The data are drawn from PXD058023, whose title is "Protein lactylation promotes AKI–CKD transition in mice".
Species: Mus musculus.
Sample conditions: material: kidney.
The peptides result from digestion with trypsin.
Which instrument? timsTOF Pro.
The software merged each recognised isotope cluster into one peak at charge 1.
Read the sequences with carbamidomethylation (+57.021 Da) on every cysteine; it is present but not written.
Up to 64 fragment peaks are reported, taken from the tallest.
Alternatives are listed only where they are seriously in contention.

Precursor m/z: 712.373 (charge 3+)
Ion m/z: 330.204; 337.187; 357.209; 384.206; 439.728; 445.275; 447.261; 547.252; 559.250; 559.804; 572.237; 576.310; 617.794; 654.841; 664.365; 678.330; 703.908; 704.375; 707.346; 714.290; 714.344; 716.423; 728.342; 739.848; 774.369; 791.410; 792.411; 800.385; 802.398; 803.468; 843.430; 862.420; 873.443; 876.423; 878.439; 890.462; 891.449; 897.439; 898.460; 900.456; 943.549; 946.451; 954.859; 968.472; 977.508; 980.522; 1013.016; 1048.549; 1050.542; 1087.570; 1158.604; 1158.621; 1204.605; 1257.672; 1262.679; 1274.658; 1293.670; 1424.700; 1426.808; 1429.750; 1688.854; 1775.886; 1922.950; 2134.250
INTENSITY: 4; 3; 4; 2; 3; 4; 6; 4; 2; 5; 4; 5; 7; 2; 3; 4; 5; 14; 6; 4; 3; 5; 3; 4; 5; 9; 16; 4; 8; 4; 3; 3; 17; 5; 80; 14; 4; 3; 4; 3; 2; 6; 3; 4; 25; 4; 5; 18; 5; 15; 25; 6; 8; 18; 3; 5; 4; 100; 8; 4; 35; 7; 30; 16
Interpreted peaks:
878.439 y8
1688.854 y15
1922.950 y17
1158.604 b10
977.508 y9
1257.672 b11
1048.549 y10
873.443 b8
1087.570 b9
704.375 y6
791.410 y7
802.398 b7
1775.886 y16
447.261 b4
445.275 y4
1262.679 y11
439.728 y8^2
Peptide candidates:
1) IVFSPEEAK[hydroxyisobutyryl]AVSSQMIGQK (prob. 90%)
Modified residues: hydroxyisobutyrylation on K9
Elemental formula: C94H155N23O31S
Explained intensity: 49%
Bonds covered: 11 of 18
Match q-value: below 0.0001
Protein: Succinate--CoA ligase [ADP-forming] subunit beta, mitochondrial (Sucla2, Q9Z2I9)
Protein positions: 121-139
Organism: Mus musculus
Observed mass: 2134.097 Da
Residues whose order the peaks leave open: I1-V2, P5-E7, Q14-M15, I16-K19